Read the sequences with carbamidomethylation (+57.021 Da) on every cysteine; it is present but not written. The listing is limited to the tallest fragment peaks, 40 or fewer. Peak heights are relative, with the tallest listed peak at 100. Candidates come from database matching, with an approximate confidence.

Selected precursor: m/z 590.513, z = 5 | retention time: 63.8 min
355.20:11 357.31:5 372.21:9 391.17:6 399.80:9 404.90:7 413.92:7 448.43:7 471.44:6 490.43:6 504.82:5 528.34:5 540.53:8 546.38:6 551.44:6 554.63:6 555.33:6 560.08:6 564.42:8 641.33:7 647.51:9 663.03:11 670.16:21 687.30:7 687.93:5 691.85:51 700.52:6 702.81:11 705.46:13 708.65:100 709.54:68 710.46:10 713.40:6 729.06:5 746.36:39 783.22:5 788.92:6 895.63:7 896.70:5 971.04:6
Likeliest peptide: GGADRQQLDSELQKETLAIWPHLSQK
Confidence: 0.90
Chemical formula: C128H206N38O42
Calculated mass: 2947.5152 Da
Bond coverage: 8 of 25
Measured neutral mass: 2947.529 Da
Peak labels:
* 355.20 = y6^2
* 357.31 = b7^2
* 448.43 = y7^2
* 504.82 = y8^2
* 540.53 = y9^2
* 647.51 = y11^2
* 670.16 = y17^3
* 708.65 = y18^3
* 713.40 = b7
* 746.36 = y19^3
* 895.63 = y7
* 971.04 = b18^2

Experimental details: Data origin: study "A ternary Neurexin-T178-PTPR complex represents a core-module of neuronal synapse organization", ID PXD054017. Organisms in this study: Mus musculus and Rattus norvegicus. The sample: material: brain membrane fraction; treatment: affinity purification with anti-CAC1E; method: Orbitrap Elite, CID top10. enzyme=trypsin. MS2 fragmentation method: CID. MS2 resolution: low (0.5 m/z tolerance).